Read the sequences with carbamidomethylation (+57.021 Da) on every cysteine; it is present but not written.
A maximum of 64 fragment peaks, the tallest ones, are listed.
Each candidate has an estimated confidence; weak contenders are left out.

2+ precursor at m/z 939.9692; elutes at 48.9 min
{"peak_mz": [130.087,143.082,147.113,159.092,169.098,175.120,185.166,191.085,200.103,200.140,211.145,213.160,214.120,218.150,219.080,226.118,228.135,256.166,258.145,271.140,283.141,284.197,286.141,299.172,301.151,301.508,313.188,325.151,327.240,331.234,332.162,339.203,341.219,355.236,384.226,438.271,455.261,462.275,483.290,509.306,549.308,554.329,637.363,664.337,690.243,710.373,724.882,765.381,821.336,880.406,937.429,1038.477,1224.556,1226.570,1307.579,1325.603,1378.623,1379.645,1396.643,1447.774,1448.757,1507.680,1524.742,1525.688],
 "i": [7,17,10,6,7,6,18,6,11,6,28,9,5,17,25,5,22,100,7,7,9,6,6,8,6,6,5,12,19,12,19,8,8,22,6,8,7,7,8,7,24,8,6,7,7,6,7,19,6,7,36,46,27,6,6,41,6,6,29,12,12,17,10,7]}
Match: AALVQATWTGDTDSMIAK, probability 0.99
Modifications: none; Elemental formula: C81H131N21O28S; Theoretical neutral mass: 1877.9193 Da; Intensity explained: 75%; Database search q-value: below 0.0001
Explained peaks: 130.087 (y1-NH3) | 143.082 (b2) | 147.113 (y1) | 159.092 (Imm-W) | 185.166 (internal-LV-CO) | 191.085 (internal-SM-CO) | 200.103 (internal-QA) | 200.140 (y2-H2O) | 213.160 (internal-LV) | 218.150 (y2) | 219.080 (internal-SM) | 228.135 (internal-VQ) | 256.166 (b3) | 283.141 (internal-QAT-H2O) | 284.197 (internal-ALV) | 299.172 (internal-VQA) | 301.151 (internal-QAT) | 327.240 (a4) | 331.234 (y3) | 332.162 (internal-SMI) | 341.219 (internal-LVQ) | 355.236 (b4) | 462.275 (y4) | 483.290 (b5) | 549.308 (y5) | 554.329 (b6) | 637.363 (b7-H2O) | 664.337 (y6) | 765.381 (y7) | 880.406 (y8) | 937.429 (y9) | 1038.477 (y10) | 1224.556 (y11) | 1325.603 (y12) | 1378.623 (y13-H2O) | 1396.643 (y13) | 1507.680 (y14-NH3)

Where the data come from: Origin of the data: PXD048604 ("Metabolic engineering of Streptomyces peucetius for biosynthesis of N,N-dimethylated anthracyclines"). Taxonomy: Streptomyces peucetius subsp. caesius. The protease here was trypsin. Which instrument and fragmentation? Q Exactive HF and HCD.